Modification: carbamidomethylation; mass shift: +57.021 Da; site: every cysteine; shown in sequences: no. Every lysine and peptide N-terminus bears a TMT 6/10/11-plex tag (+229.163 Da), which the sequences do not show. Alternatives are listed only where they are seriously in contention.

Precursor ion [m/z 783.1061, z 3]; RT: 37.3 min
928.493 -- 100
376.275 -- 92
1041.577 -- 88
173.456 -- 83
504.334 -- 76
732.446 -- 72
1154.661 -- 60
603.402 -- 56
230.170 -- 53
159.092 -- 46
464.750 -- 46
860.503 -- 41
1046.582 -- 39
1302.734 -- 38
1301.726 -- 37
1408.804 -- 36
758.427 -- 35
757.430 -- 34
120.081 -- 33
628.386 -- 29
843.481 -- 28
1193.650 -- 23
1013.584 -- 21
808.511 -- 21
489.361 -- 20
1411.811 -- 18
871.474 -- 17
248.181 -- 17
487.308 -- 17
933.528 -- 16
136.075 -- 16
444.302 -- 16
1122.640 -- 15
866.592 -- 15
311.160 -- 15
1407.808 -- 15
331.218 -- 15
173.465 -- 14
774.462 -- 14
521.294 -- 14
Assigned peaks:
mz,ion
376.275,y1
504.334,y2
603.402,y3
732.446,y4
860.503,y5
1046.582,y6
1193.650,y7
628.386,b4
757.430,b5
871.474,b6
928.493,b7
1041.577,b8
1154.661,b9
1301.726,b10
843.481,y5-NH3
487.308,a3
1013.584,a8
120.081,Imm-F
159.092,Imm-W
230.170,tag ion
1302.734,b10 13C
Call: GDLLENGLLFWQEVQK - firm, 99%
PTMs: only the fixed ones
Error: -1.0 ppm
Intensity explained: 69%
Bonds covered: 12 of 15
Taxon: Homo sapiens
Precursor neutral mass: 2346.296 Da

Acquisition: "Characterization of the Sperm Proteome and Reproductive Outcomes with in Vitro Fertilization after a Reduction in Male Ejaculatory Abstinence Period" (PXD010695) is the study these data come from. The sample material stems from Homo sapiens. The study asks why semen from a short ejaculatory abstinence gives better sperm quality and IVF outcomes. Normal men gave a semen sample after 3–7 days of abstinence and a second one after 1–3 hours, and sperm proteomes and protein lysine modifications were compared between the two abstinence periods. The sample: material: sperm from semen; clinical group: normal. The protease used was trypsin. Spectra from Orbitrap Fusion, fragmentation method HCD.